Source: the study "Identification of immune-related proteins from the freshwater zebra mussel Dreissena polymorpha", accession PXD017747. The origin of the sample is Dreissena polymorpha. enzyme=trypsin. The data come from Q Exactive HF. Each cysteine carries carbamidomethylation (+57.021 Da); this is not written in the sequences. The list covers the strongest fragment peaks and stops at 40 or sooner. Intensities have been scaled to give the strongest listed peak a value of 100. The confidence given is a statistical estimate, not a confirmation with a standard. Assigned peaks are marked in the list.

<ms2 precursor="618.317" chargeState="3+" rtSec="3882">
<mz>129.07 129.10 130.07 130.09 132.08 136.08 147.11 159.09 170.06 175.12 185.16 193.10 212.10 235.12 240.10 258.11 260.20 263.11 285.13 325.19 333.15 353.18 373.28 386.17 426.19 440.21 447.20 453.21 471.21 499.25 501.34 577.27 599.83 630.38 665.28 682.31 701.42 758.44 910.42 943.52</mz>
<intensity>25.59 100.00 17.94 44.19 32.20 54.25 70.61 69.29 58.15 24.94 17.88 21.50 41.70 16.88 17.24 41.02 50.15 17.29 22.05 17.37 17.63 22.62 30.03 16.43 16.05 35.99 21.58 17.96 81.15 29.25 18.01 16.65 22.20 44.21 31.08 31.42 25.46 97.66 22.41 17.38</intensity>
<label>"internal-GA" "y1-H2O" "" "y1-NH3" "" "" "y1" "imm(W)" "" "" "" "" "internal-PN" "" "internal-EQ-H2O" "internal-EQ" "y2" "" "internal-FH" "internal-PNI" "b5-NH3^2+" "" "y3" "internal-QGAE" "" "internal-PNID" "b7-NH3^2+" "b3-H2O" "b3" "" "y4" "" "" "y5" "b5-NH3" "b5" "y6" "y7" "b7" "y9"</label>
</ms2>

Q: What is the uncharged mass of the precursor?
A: Take the m/z, subtract 1.00728, multiply what remains by 3, and you get 1851.929 Da.

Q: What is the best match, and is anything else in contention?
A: WFHPNIDGQGAEQLLK, high